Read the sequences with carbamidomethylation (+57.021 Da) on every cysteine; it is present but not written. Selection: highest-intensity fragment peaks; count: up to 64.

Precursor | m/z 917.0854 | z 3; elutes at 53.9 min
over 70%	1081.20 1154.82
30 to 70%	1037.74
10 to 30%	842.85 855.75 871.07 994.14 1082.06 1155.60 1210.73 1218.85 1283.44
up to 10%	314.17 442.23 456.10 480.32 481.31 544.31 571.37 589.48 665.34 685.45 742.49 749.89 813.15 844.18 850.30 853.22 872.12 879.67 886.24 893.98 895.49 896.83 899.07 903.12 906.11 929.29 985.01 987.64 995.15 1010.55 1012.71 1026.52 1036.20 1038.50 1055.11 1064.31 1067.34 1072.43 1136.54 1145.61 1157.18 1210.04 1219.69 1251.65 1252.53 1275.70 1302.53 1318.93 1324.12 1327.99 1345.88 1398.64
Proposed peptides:
* LAEQFSSMNGWQ[+0.9840]SKEDPAFDAYVK [speculative]
* LAEQFSSMN[+0.9840]GWQSKEDPAFDAYVK [speculative]
Precursor neutral mass: 2748.234 Da
Fragment annotation, assuming the first:
1081.20,y19^2
1154.82,y20^2
1037.74,y18^2
1283.44,y22^2
994.14,y17^2
1218.85,y21^2
842.85,y14^2
855.75,y22^3
1210.04,y21-NH3^2 or y21-H2O^2
1252.53,b22^2
314.17,b3
749.89,y13^2
685.45,y12^2
589.48,b5
480.32,y4
1251.65,b11
1136.54,y10-H2O
442.23,b4
571.37,b5-H2O
742.49,y6

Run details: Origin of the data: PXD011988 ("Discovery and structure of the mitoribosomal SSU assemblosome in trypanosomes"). organism=Trypanosoma brucei brucei TREU927. Conditions of this sample: strain: TREU927; material: affinity-purified mitoribosomal small subunit assembly intermediate. The sample was digested using trypsin. What were the spectra measured on? LTQ Orbitrap Elite. Expect fragment mass errors of up to 0.5 m/z.